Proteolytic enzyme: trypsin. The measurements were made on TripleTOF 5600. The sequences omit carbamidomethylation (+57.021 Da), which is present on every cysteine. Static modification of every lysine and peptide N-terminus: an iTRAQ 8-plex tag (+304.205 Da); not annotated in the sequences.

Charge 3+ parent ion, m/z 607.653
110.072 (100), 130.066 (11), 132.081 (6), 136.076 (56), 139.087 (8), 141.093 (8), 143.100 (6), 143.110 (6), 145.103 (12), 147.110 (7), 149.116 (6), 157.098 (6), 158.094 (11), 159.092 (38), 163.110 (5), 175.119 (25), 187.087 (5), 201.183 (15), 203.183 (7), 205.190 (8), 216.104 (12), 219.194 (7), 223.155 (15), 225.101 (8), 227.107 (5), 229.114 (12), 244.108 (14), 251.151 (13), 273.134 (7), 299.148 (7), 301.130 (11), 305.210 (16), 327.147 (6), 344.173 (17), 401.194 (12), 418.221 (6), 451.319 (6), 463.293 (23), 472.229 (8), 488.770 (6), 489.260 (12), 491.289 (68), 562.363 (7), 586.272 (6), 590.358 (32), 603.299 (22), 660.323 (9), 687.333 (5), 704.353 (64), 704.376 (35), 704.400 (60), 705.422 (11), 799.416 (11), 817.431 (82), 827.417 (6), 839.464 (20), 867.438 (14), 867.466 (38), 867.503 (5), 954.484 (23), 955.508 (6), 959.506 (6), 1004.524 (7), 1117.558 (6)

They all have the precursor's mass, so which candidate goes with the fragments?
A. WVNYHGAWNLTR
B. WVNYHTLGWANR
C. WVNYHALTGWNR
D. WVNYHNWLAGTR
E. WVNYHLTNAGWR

WVNYHLTNAGWR, listed as E.

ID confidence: very high
Ion assignments: imm(H) at 110.072, imm(Y) at 136.076, y1-NH3 at 158.094, imm(W) at 159.092, y1 at 175.119, internal-HL-CO at 223.155, internal-GW at 244.108, internal-HL at 251.151, internal-YH-CO at 273.134, internal-YH at 301.130, tag ion at 305.210, y2-NH3 at 344.173, y3-NH3 at 401.194, y3 at 418.221, a1 at 463.293, y4-NH3 at 472.229, y4 at 489.260, b1 at 491.289, a2 at 562.363, y5-NH3 at 586.272, b2 at 590.358, y5 at 603.299, y6-NH3 at 687.333, y6 at 704.353, b3 at 704.400, y7-H2O at 799.416, y7 at 817.431, b4 at 867.466, y8 at 954.484, b5 at 1004.524, y9 at 1117.558